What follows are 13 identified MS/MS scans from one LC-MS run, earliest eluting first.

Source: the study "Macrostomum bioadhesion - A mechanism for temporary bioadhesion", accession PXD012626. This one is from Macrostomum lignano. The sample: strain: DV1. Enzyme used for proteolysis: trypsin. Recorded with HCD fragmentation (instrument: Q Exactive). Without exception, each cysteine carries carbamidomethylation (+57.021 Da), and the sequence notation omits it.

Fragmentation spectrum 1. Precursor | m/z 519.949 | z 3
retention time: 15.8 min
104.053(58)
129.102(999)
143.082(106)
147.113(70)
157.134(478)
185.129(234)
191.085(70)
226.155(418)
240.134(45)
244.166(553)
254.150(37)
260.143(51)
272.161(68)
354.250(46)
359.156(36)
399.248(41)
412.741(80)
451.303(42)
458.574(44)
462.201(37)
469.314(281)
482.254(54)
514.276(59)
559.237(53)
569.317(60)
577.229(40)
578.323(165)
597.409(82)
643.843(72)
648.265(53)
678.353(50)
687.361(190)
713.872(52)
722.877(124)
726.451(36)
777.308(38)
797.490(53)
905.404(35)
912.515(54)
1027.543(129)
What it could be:
1) LASMKDDAEKPKPK, probability 99%
Calculated monoisotopic mass: 1556.8232 Da; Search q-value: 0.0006; Order not fixed by the main ion series: P11-K12
Assigned peaks: y1-18 (129.102), y2 (244.166), a2 (157.134), y2-18 (226.155), y4 (469.314), b2 (185.129), y12^2 (687.361), y10^2 (578.323), y9 (1027.543), y13^2 (722.877), y5 (597.409), y11^2 (643.843), y1 (147.113), b3 (272.161), y10-18^2 (569.317), y9^2 (514.276), M immonium (104.053), y13^3 (482.254), y8 (912.515), y7 (797.490), y13-18^2 (713.872), int(MK) (260.143), y12-18^2 (678.353), y3-18 (354.250), y12^3 (458.574), y4-18 (451.303), y7^2 (399.248), b3-18 (254.150), int(SMKD) (462.201), int(KDD) (359.156), y6 (726.451)

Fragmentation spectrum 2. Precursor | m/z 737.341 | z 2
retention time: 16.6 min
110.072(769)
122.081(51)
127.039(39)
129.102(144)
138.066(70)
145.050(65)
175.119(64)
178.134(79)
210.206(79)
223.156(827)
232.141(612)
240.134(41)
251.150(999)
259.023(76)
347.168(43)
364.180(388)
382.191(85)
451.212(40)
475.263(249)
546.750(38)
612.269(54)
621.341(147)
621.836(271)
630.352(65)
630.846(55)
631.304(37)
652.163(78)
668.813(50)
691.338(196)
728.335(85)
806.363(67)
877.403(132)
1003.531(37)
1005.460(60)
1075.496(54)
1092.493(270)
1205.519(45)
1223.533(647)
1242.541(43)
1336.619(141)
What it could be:
1) HLMSQADTDKDGR, probability 99%
Calculated monoisotopic mass: 1472.6678 Da; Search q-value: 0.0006; Order not fixed by the main ion series: T8-D9
Assigned peaks: b2 (251.150), a2 (223.156), H immonium (110.072), y11 (1223.533), y2 (232.141), b3-18 (364.180), y10 (1092.493), y4 (475.263), y6 (691.338), y12 (1336.619), y8 (877.403), b3 (382.191), precursor-18^2 (728.335), y7 (806.363), y1 (175.119), y9 (1005.460), y11^2 (612.269), y12^2 (668.813), y11-18 (1205.519), y3 (347.168), b11 (1242.541), b4-18 (451.212), y10^2 (546.750)

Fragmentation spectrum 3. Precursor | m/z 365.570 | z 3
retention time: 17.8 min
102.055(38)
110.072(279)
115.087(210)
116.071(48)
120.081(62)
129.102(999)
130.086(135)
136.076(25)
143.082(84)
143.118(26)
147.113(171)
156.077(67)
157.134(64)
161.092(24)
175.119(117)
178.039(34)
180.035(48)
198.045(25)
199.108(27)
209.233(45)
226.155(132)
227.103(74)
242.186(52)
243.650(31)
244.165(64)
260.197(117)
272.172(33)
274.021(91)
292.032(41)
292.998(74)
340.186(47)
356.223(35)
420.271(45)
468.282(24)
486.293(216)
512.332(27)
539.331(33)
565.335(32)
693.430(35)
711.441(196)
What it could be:
1) AALKPKPEIK, probability 99%
Calculated monoisotopic mass: 1093.6859 Da; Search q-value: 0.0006; Order not fixed by the main ion series: P5-K6, P7-E8
Assigned peaks: y1-18 (129.102), y4 (486.293), a2 (115.087), y6 (711.441), y1 (147.113), y1-17 (130.086), y2 (260.197), b2 (143.082), y2-18 (242.186), int(PEI) (340.186), y7^2 (420.271), E immonium (102.055), y6-18 (693.430), y6^2 (356.223), int(PKPEI) (565.335), y4^2 (243.650), y9^2 (512.332), y4-18 (468.282)

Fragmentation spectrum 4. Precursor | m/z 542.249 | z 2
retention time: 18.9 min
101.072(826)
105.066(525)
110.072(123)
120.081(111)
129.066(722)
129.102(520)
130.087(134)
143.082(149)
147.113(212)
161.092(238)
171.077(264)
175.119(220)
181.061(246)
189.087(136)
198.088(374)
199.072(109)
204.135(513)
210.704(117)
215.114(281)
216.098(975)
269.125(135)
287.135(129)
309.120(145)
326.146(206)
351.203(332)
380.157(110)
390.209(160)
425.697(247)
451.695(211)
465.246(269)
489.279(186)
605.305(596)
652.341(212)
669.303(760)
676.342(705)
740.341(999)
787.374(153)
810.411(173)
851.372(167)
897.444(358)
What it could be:
1) GASQAGM(ox)NFGK, probability 99%
Calculated monoisotopic mass: 1082.4815 Da; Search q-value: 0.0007; Order not fixed by the main ion series: G1-A2, G6-M7
Assigned peaks: y7 (740.341), b3 (216.098), a2 (101.072), y6 (669.303), b2 (129.066), y7-64 (676.342), y6-64 (605.305), y1-18 (129.102), y2 (204.135), b3-18 (198.088), y3 (351.203), y4 (465.246), y1 (147.113), b4-18 (326.146), y8-17 (851.372), int(ASQ-18) (269.125), y1-17 (130.087), int(ASQ) (287.135), F immonium (120.081)

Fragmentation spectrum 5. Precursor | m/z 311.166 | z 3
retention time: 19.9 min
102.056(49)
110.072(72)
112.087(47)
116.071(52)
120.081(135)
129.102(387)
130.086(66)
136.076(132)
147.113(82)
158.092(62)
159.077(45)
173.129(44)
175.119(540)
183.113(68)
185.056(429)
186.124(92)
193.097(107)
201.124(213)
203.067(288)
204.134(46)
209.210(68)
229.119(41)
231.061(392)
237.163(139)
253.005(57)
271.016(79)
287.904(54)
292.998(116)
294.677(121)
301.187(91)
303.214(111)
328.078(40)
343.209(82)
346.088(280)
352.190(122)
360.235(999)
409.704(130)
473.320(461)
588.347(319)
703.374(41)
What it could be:
1) LDDDIGKR, probability 99%
Calculated monoisotopic mass: 930.4771 Da; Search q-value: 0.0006; Order not fixed by the main ion series: none
Assigned peaks: y3 (360.235), y1 (175.119), y4 (473.320), int(DD) (231.061), y5 (588.347), int(DD-28) (203.067), int(DDD) (346.088), a2 (201.124), y4^2 (237.163), y7^2 (409.704), y6^2 (352.190), y5^2 (294.677), y2 (303.214), int(GK) (186.124), y3-17 (343.209), y1-17 (158.092), R-17 immonium (112.087), b2 (229.119), y6 (703.374)

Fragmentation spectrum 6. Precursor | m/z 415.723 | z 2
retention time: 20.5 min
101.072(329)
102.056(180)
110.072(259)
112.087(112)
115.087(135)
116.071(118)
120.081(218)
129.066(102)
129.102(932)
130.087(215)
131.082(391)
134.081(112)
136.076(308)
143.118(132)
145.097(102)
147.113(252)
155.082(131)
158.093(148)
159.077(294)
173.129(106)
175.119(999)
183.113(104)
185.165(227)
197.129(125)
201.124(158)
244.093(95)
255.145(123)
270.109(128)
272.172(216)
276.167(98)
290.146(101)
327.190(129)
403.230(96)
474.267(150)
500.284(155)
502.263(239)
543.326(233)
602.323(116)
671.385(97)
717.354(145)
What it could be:
1) LDQAIDR, probability 90%
Calculated monoisotopic mass: 829.4294 Da; Order not fixed by the main ion series: none
Assigned peaks: y1 (175.119), Q immonium (101.072), a2 (201.124), y4 (474.267), y1-17 (158.093), y6 (717.354), y5 (602.323), R-17 immonium (112.087), y2 (290.146), y3 (403.230)

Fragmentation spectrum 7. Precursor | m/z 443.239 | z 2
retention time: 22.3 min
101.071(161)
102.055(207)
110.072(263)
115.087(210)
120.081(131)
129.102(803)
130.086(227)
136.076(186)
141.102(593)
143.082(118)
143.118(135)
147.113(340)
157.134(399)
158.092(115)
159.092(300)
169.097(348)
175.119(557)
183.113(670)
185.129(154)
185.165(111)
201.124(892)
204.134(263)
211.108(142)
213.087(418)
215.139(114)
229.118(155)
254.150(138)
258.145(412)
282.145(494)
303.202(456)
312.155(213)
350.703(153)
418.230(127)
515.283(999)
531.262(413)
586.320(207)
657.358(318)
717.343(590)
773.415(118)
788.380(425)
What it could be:
1) EVAAPDVGK, probability 99%
Calculated monoisotopic mass: 884.4603 Da; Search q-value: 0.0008; Order not fixed by the main ion series: E1-V2
Assigned peaks: y5 (515.283), a2 (201.124), y1-18 (129.102), int(AP-28) (141.102), b3-18 (282.145), y3 (303.202), int(PD) (213.087), y5^2 (258.145), int(AP) (169.097), y1 (147.113), y7 (657.358), y2 (204.134), y1-17 (130.086), int(PDV) (312.155), int(AA-28) (115.087), a1 (102.055), y6 (586.320), b2 (229.118), b2-18 (211.108), y4 (418.230), int(AA) (143.082)

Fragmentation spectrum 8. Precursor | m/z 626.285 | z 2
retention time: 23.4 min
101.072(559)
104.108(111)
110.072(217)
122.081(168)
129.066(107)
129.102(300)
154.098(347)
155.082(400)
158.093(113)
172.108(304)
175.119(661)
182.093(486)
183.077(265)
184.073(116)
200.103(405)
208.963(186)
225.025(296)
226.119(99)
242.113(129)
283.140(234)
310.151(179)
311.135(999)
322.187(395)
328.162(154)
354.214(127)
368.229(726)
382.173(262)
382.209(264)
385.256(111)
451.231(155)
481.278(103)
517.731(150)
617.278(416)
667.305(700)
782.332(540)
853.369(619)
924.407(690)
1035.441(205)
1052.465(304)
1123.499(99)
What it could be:
1) QAQAADSEEFR, probability 99%
Calculated monoisotopic mass: 1250.5527 Da; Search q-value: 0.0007; Order not fixed by the main ion series: S7-E8
Assigned peaks: b3-17 (311.135), y5 (667.305), y8 (924.407), y1 (175.119), y7 (853.369), a1 (101.072), y6 (782.332), b2-18 (182.093), precursor-18^2 (617.278), b2 (200.103), y2 (322.187), y9 (1052.465), a2 (172.108), b2-17 (183.077), b4-17 (382.173), y9-17 (1035.441), b3-18 (310.151), y3 (451.231), b3 (328.162), y9-18^2 (517.731), y1-17 (158.093), y10 (1123.499)

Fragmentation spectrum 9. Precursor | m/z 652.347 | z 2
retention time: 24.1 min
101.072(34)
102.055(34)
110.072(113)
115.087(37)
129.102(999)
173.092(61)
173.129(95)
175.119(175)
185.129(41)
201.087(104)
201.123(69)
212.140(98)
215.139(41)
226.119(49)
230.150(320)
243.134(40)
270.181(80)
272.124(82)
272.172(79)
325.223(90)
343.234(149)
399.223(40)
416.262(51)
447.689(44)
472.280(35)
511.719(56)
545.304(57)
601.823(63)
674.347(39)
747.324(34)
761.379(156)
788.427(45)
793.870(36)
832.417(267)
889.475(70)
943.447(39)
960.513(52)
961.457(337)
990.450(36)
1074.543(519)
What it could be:
1) TKLEASEELQR, probability 99%
Calculated monoisotopic mass: 1302.6779 Da; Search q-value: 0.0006; Order not fixed by the main ion series: L9-Q10
Assigned peaks: y9 (1074.543), y8 (961.457), b2 (230.150), y7 (832.417), y1 (175.119), y6 (761.379), b3 (343.234), int(EA) (201.087), b2-18 (212.140), b3-18 (325.223), y10^2 (601.823), int(EA-28) (173.092), y4 (545.304), y3 (416.262), int(LE-28) (215.139), int(LE) (243.134), y5 (674.347), y8-18 (943.447), b4 (472.280), Q immonium (101.072), E immonium (102.055)

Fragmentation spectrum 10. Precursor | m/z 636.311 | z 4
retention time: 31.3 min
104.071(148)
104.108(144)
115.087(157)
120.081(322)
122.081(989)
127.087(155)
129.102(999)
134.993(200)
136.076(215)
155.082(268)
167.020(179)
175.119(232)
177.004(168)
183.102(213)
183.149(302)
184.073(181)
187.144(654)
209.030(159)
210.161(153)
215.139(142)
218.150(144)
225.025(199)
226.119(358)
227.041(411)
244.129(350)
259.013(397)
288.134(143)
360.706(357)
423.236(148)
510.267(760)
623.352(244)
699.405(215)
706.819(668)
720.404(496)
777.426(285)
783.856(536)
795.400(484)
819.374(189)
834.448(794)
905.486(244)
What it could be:
1) AADKPADGADKEGADPGAAGGPISFTR, probability 90%
Calculated monoisotopic mass: 2541.2096 Da; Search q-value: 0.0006; Order not fixed by the main ion series: A1-D15, P16-G17, F25-T26
Assigned peaks: y8 (834.448), y4 (510.267), b15^2 (706.819), b17^2 (783.856), y6 (720.404), int(PGA) (226.119), y6^2 (360.706), int(DK) (244.129), F immonium (120.081), y7 (777.426), int(PG) (155.082), y5 (623.352), y9 (905.486), y1 (175.119), b18^2 (819.374), a2 (115.087), int(PG-28) (127.087), y3 (423.236)

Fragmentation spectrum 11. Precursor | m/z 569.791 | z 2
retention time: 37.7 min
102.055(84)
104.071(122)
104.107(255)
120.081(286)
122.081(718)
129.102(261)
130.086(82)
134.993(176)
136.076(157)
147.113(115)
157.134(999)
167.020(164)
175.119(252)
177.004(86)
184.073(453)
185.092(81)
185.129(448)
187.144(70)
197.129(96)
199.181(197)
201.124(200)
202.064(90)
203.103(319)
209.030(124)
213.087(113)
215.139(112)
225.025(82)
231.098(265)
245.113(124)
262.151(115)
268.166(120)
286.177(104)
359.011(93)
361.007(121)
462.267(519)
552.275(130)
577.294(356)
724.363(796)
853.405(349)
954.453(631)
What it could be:
1) ALTEFDSISR, probability 99%
Calculated monoisotopic mass: 1137.5666 Da; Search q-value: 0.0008; Order not fixed by the main ion series: A1-L2, S7-I8
Assigned peaks: a2 (157.134), y6 (724.363), y8 (954.453), y4 (462.267), b2 (185.129), y5 (577.294), y7 (853.405), int(TE-28) (203.103), F immonium (120.081), int(TE) (231.098), y1 (175.119), int(SI) (201.124), b3-18 (268.166), y2 (262.151), int(TE-18) (213.087), int(LT) (215.139), b3 (286.177), int(LT-18) (197.129), E immonium (102.055), int(LT-28) (187.144)

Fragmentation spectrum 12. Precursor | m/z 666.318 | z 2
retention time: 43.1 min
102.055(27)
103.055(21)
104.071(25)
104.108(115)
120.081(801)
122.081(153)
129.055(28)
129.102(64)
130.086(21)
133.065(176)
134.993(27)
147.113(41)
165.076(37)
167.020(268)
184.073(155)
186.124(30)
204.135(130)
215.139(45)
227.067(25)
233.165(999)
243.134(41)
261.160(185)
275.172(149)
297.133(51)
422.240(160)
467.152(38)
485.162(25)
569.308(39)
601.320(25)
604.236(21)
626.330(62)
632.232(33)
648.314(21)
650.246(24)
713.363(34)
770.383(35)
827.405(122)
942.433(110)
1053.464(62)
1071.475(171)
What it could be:
1) FIEDGGSGFFAGK, probability 99%
Calculated monoisotopic mass: 1330.6194 Da; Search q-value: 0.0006; Order not fixed by the main ion series: F1-I2
Assigned peaks: a2 (233.165), F immonium (120.081), b2 (261.160), y11 (1071.475), y4 (422.240), y3 (275.172), y2 (204.135), y9 (827.405), y10 (942.433), y1-18 (129.102), y6 (626.330), y11-18 (1053.464), int(IE-28) (215.139), y1 (147.113), int(IE) (243.134), y5 (569.308), y8 (770.383), y7 (713.363), y2-18 (186.124), E immonium (102.055), y1-17 (130.086)

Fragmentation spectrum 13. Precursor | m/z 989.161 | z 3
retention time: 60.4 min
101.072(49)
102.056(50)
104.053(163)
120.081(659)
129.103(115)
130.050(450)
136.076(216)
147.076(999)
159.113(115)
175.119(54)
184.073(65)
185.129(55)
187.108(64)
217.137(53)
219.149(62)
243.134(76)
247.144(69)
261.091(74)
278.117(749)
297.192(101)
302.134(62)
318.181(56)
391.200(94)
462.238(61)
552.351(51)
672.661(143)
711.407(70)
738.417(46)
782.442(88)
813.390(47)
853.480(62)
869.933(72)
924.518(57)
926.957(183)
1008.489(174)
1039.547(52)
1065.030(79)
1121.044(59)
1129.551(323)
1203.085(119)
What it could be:
1) SVDPAKLAAADKDGDGNLNYLEFVALMQ, probability 99%
Calculated monoisotopic mass: 2964.4539 Da; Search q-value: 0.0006; Order not fixed by the main ion series: S1-V2, P4-L7, K12-N17
Assigned peaks: y1 (147.076), y2 (278.117), F immonium (120.081), y1-17 (130.050), b22^2 (1129.551), Y immonium (136.076), b19^2 (926.957), b20^2 (1008.489), M immonium (104.053), b23^2 (1203.085), a2 (159.113), int(PAK) (297.192), y3 (391.200), b8 (782.442), b21^2 (1065.030), int(LE) (243.134), y2-17 (261.091), b18^2 (869.933), b7 (711.407), int(FV) (247.144), b2 (187.108), b9 (853.480), int(FV-28) (219.149), b3 (302.134), y4 (462.238), b22-17^2 (1121.044), b10 (924.518), int(FVA) (318.181), int(LA) (185.129), b11 (1039.547), int(PAKLAA) (552.351), E immonium (102.056), Q immonium (101.072), b17^2 (813.390)